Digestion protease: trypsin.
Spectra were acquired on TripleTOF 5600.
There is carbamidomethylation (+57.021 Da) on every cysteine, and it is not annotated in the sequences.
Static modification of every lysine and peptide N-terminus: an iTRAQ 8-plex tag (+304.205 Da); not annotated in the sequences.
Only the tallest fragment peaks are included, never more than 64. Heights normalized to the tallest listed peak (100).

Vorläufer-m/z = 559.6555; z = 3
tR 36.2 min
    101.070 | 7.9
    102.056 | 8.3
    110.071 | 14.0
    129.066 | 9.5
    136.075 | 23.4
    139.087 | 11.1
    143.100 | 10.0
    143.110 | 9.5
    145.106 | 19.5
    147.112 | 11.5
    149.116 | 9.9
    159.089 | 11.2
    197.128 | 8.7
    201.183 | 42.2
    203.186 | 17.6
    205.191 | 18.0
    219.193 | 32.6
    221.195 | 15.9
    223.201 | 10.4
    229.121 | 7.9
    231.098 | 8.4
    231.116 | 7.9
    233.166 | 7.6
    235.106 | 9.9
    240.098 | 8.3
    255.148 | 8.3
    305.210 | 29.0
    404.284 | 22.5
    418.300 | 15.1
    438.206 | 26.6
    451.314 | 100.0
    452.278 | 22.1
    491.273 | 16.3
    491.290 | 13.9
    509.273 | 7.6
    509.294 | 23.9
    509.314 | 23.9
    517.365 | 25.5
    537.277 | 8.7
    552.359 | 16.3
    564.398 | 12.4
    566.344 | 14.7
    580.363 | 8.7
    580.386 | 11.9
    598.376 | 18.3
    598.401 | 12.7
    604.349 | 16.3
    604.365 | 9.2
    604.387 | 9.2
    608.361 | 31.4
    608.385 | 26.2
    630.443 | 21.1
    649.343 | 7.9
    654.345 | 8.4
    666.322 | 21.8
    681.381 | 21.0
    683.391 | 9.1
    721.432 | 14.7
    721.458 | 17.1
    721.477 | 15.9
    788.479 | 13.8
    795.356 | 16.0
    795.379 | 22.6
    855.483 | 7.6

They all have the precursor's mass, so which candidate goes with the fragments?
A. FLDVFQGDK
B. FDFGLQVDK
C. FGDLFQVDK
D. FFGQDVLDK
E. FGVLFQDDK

(E)
Match counts for b and y ions: 3 for A, 3 for B, 4 for C, 3 for D and 7 for E.

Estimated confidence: 0.99
Fragment matches: Imm-Q = 101.070, intact tag = 305.210, y1 = 451.314, b1 = 452.278, b2-H2O = 491.290, b2 = 509.294, y2 = 566.344, a3 = 580.386, b3 = 608.361, y3 = 681.381, b4 = 721.458